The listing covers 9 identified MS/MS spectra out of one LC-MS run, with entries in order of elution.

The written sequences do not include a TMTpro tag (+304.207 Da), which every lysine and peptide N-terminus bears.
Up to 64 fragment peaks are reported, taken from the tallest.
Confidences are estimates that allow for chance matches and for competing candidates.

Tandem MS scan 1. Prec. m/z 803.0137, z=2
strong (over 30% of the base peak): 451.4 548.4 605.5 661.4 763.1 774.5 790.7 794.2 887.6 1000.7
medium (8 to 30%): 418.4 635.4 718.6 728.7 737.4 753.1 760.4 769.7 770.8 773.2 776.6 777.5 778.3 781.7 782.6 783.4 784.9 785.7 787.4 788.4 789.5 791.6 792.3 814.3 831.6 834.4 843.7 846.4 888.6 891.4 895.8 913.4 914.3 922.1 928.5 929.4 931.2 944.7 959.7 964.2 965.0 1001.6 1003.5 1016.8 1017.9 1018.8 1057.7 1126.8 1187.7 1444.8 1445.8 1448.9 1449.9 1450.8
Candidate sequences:
* LQDLLLGPK, 0.99
Monoisotopic mass: 1604.0158 Da; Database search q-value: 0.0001; Organism: Homo sapiens; Neutral mass: 1604.013 Da
Explained peaks: 418.4 (b1) | 451.4 (y1) | 548.4 (y2) | 605.5 (y3) | 661.4 (b3) | 718.6 (y4) | 774.5 (b4) | 794.2 (parent-H2O^2+) | 831.6 (y5) | 887.6 (b5) | 888.6 (b5 13C) | 944.7 (y6) | 1000.7 (b6) | 1001.6 (b6 13C) | 1057.7 (b7) | 1187.7 (y8)

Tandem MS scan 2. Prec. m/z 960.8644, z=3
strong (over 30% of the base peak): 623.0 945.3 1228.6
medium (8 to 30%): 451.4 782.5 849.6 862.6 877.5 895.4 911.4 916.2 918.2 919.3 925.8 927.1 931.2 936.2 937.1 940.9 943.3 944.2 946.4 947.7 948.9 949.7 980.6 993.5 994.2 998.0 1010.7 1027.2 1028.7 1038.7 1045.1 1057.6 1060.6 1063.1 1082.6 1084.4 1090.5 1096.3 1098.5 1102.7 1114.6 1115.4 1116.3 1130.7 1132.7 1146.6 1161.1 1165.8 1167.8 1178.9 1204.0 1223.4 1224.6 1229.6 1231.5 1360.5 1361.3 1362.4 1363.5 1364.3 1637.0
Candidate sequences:
* DDLVERPDPVVLAFDIETTK, 0.90
Monoisotopic mass: 2879.5777 Da; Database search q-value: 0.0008; Organism: Homo sapiens; Neutral mass: 2879.571 Da
Explained peaks: 451.4 (y1) | 623.0 (b8^2+) | 782.5 (y4) | 862.6 (b13^2+) | 877.5 (y5-H2O) | 895.4 (y5) | 927.1 (b14-H2O^2+) | 936.2 (b14^2+) | 993.5 (b15^2+ or y6-NH3) | 1010.7 (y6) | 1114.6 (b17^2+) | 1228.6 (y8) | 1229.6 (y8 13C) | 1231.5 (y19^2+) | 1637.0 (y12)

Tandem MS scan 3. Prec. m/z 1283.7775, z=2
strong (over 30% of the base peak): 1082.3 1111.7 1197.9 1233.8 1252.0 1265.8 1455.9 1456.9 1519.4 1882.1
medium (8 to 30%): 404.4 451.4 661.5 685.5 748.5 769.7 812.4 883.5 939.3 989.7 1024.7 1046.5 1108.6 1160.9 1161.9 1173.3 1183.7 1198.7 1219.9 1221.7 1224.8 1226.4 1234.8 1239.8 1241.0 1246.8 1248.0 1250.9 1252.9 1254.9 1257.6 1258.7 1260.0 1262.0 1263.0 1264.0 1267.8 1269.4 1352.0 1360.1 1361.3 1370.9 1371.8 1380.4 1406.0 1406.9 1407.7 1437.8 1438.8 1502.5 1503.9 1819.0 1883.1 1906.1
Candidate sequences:
* VPLAPITDPQQLQLSPLK, 0.90
Monoisotopic mass: 2565.5391 Da; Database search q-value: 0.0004; Organism: Homo sapiens; Neutral mass: 2565.540 Da
Explained peaks: 404.4 (b1) | 451.4 (y1) | 661.5 (y3) | 685.5 (b4) | 748.5 (y4) | 989.7 (y6) | 1024.7 (y16-H2O^2+) | 1082.3 (y17^2+) | 1111.7 (b8) | 1455.9 (y10) | 1456.9 (y10 13C) | 1819.0 (b14) | 1882.1 (y14) | 1883.1 (y14 13C) | 1906.1 (b15)

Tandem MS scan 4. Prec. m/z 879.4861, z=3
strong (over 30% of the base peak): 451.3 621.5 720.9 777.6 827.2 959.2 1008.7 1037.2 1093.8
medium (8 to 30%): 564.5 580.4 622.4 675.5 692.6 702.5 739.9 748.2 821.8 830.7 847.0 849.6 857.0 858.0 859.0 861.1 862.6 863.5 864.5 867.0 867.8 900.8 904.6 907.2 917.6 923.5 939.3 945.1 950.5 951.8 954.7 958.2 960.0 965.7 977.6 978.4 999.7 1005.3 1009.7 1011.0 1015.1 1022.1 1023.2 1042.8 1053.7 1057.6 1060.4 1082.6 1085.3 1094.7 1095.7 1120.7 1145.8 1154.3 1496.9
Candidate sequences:
* QLEPEFYTSLFQEVGLK, 0.90
Monoisotopic mass: 2635.4395 Da; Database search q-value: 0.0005; Organism: Homo sapiens; Neutral mass: 2635.436 Da
Explained peaks: 451.3 (y1) | 564.5 (y2) | 621.5 (y3) | 622.4 (y3 13C) | 675.5 (b3) | 748.2 (b10-H2O^2+) | 830.7 (b11^2+) | 849.6 (y5) | 959.2 (b13^2+) | 977.6 (y6) | 999.7 (b14-H2O^2+) | 1008.7 (b14^2+) | 1037.2 (b15^2+) | 1093.8 (b16^2+)

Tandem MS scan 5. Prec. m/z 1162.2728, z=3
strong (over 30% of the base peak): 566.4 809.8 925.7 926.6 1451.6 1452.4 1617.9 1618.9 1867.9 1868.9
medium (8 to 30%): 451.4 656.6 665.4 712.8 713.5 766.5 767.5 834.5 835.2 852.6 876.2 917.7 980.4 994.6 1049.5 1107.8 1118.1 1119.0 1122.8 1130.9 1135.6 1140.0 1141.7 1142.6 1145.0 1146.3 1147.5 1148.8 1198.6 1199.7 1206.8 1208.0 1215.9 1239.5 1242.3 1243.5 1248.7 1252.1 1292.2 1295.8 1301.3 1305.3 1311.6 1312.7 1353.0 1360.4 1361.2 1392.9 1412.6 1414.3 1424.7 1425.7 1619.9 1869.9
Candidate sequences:
* DSGGETESMLLNETVPQWVIDITVDK, 0.99
Monoisotopic mass: 3483.7940 Da; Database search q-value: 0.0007; Organism: Homo sapiens; Neutral mass: 3483.797 Da
Explained peaks: 451.4 (y1) | 566.4 (y2) | 665.4 (y3) | 766.5 (y4) | 767.5 (y4 13C) | 809.8 (y11^2+) | 834.5 (b13^2+) | 925.7 (b15-H2O^2+) | 980.4 (b7) | 994.6 (y6) | 1049.5 (b8-H2O) | 1140.0 (b18^2+) | 1198.6 (b9) | 1199.7 (b9 13C) | 1206.8 (y8) | 1311.6 (b10) | 1312.7 (b10 13C) | 1360.4 (b22^2+) | 1392.9 (y9) | 1424.7 (b11) | 1425.7 (b11 13C) | 1452.4 (y23-H2O^2+) | 1617.9 (y11) | 1867.9 (b15)

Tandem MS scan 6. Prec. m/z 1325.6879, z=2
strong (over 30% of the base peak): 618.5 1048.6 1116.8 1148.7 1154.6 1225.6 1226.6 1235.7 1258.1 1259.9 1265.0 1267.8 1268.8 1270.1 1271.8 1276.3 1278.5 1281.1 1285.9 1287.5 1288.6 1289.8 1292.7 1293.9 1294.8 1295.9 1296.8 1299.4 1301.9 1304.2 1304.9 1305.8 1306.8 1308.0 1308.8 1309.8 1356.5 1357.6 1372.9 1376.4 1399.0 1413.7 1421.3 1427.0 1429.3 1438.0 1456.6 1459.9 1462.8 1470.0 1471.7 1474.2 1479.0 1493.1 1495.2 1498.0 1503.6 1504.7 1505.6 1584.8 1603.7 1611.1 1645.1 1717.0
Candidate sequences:
* SLLGPYLVFMASTINGYEGTGR, 0.90
Monoisotopic mass: 2649.3797 Da; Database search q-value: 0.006; Organism: Homo sapiens; Neutral mass: 2649.361 Da
Explained peaks: 618.5 (b3) | 1048.6 (b7) | 1154.6 (y11) | 1225.6 (y12) | 1356.5 (y13) | 1357.6 (y13 13C) | 1503.6 (y14)

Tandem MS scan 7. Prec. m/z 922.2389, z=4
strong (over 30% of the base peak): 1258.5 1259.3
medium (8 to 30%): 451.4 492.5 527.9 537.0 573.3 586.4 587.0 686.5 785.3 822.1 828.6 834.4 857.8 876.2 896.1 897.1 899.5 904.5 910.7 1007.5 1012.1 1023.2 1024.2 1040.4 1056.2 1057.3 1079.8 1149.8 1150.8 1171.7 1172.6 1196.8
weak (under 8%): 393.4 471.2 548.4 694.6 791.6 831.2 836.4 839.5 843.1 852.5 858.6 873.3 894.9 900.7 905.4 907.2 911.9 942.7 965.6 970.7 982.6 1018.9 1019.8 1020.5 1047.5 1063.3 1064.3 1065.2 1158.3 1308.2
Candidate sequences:
* GPNLVESAVPEMIPPTLFGLTEFNPEIQVSR, 0.90
Monoisotopic mass: 3684.9398 Da; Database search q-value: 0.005; Organism: Homo sapiens; Neutral mass: 3684.926 Da
Explained peaks: 471.2 (y4-H2O) | 573.3 (b3) | 686.5 (b4) | 828.6 (y7) | 942.7 (y8) | 965.6 (y17-H2O^2+) | 1023.2 (y18^2+) | 1079.8 (y19^2+) | 1171.7 (b9) | 1172.6 (b9 13C) | 1258.5 (y22^2+)

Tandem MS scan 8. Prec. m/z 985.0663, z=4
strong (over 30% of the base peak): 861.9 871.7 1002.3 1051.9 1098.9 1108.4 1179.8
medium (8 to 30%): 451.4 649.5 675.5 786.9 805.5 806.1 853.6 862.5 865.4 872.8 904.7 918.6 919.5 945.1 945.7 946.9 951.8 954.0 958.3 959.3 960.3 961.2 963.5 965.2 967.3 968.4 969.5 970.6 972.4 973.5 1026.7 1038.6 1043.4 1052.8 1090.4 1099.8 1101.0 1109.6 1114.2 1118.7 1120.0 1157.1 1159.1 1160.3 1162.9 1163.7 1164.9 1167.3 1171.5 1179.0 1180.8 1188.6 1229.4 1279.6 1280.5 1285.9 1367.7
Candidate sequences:
* QNYSGALETVNQIIVNFPSFLPAFVKK, 0.90
Monoisotopic mass: 3936.2335 Da; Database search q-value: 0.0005; Organism: Homo sapiens; Neutral mass: 3936.236 Da
Explained peaks: 451.4 (y1) | 649.5 (y6^2+) | 861.9 (b13^2+) | 871.7 (y10^2+) | 1002.3 (y12^2+) | 1038.6 (b7) | 1051.9 (y13^2+) | 1098.9 (b17^2+) | 1108.4 (y14^2+) | 1164.9 (y15^2+) | 1285.9 (y17^2+) | 1367.7 (b10)

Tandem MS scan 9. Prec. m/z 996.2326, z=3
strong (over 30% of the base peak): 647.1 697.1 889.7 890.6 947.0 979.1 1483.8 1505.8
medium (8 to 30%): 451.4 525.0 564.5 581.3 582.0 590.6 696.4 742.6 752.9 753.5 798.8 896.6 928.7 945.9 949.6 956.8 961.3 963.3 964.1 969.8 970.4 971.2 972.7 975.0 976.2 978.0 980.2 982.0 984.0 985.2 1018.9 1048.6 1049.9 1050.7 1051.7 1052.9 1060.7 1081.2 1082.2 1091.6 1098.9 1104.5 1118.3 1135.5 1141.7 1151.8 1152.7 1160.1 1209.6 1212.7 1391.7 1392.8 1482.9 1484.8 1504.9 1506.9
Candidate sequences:
* SSELEESLLVLPFSYVPDILK, 0.90
Monoisotopic mass: 2985.6811 Da; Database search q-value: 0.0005; Organism: Homo sapiens; Neutral mass: 2985.676 Da
Explained peaks: 451.4 (y1) | 564.5 (y2) | 647.1 (b9^2+) | 696.4 (b10^2+) | 752.9 (b11^2+) | 798.8 (y11^2+) | 889.7 (y5) | 890.6 (y5 13C) | 961.3 (y14^2+) | 1048.6 (b7-H2O) | 1049.9 (b16^2+) | 1151.8 (y7) | 1391.7 (b10) | 1392.8 (b10 13C) | 1482.9 (y10) | 1504.9 (b11)

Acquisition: The sample under study is from Homo sapiens. Experimental condition: strain: HEK293T; material: cultured cells; extract: AHA-labelled newly synthesized proteins, streptavidin enrichment. Cleavage enzyme: trypsin. Fragment spectra were generated by CID and measured on Orbitrap Fusion Lumos. MS2 resolution: low (0.5 m/z tolerance).